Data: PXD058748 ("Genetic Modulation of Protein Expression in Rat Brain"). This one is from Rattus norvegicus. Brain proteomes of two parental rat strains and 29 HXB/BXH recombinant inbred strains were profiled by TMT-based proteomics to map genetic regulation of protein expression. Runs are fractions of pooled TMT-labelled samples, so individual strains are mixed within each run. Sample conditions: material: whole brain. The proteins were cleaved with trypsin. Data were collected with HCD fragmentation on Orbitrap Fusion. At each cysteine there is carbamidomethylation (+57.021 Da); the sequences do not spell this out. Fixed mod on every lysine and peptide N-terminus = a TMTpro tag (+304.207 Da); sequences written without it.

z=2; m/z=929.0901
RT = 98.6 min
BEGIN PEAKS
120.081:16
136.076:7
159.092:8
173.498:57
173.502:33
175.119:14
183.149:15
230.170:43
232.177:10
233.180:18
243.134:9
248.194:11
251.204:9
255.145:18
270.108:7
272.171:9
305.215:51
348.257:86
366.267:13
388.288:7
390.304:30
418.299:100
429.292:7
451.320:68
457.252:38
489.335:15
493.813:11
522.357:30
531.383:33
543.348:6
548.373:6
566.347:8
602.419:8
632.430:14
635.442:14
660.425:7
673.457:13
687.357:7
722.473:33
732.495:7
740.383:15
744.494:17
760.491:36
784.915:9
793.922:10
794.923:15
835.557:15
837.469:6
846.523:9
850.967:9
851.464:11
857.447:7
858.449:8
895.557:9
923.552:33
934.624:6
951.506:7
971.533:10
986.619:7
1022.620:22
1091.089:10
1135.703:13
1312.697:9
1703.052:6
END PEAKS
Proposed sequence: LLTQYVLSLAK (high)
Elemental formula: C75[13C]14H151N15[15N]4O22
Calculated monoisotopic mass: 1856.1632 Da
Precursor mass error: +1.3 ppm
Matched intensity: 44%
Bonds covered: 10 of 10
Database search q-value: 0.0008
From protein: AP-3 complex subunit beta (Ap3b2, A0ABK0LE23)
Residues: 601-611
Precursor neutral mass: 1856.166 Da
Order not shown by the fragments: none
Annotated peaks: 136.076 = imm Y, 305.215 = intact tag, 390.304 = a1, 418.299 = b1, 451.320 = y1, 522.357 = y2, 531.383 = b2, 632.430 = b3, 635.442 = y3, 722.473 = y4, 732.495 = a4, 760.491 = b4, 835.557 = y5, 895.557 = a5, 923.552 = b5, 934.624 = y6, 1022.620 = b6, 1135.703 = b7